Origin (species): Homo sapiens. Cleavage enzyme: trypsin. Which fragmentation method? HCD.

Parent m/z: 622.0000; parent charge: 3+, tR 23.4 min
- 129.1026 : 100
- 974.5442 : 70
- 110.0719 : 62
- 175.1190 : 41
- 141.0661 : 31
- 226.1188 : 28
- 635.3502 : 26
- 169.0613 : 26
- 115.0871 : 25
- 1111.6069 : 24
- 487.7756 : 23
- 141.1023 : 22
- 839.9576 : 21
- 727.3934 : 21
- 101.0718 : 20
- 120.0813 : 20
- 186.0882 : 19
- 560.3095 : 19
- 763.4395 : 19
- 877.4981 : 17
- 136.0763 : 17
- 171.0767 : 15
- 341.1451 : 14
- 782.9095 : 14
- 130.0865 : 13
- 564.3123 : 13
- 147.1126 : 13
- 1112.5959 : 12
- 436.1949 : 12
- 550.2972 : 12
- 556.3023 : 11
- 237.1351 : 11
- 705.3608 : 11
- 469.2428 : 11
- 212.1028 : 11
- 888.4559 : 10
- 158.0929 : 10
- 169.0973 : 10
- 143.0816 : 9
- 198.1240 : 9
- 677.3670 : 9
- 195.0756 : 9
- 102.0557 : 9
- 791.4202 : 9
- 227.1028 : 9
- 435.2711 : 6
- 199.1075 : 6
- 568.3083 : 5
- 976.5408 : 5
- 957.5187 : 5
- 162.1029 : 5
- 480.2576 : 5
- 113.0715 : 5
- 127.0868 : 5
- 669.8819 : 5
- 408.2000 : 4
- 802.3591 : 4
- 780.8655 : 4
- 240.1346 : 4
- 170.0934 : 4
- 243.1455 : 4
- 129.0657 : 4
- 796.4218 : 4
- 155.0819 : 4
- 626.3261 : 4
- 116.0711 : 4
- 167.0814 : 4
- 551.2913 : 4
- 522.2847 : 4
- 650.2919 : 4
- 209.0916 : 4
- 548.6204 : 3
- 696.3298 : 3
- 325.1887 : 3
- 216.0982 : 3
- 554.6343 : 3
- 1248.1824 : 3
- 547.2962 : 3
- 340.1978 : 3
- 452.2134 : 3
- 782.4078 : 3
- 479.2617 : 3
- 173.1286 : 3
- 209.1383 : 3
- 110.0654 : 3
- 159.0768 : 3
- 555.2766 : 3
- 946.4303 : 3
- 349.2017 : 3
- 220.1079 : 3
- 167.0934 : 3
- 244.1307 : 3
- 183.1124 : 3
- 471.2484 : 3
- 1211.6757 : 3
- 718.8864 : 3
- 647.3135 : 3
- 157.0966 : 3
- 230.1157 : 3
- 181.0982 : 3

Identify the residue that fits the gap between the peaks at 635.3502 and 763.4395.
The match is lysine (K): gap 128.0893, residue mass 128.0950.

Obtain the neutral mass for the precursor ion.
1862.978 Da = 3 × (m/z − 1.00728).

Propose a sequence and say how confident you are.
ANPQDKVHPNKAEFIR
Estimated probability: 99%

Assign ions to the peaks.
101.0718 [Imm-Q] | 102.0557 [Imm-E] | 110.0719 [Imm-H] | 120.0813 [Imm-F] | 158.0929 [a2] | 169.0613 [b2-NH3] | 175.1190 [y1] | 186.0882 [b2] | 198.1240 [PQ-CO internal] | 209.1383 [VH-CO internal] | 212.1028 [NP internal] | 226.1188 [PQ internal] | 237.1351 [VH internal] | 243.1455 [NK internal] | 244.1307 [DK internal] | 340.1978 [PNK internal] | 341.1451 [PQD internal] | 435.2711 [y3] | 469.2428 [PQDK internal] | 479.2617 [y8-NH3^2] | 480.2576 [DKVH internal] | 487.7756 [y8^2] | 547.2962 [y4-NH3] | 556.3023 [y9^2] | 560.3095 [y14^3] | 564.3123 [y4] | 568.3083 [PQDKV internal] | 635.3502 [y5] | 669.8819 [y11^2] | 718.8864 [y12-NH3^2] | 727.3934 [y12^2] | 763.4395 [y6] | 782.4078 [y13-H2O^2] | 782.9095 [y13-NH3^2] | 791.4202 [y13^2] | 839.9576 [y14^2] | 877.4981 [y7] | 888.4559 [y15-NH3^2] | 957.5187 [y8-NH3] | 974.5442 [y8] | 1111.6069 [y9]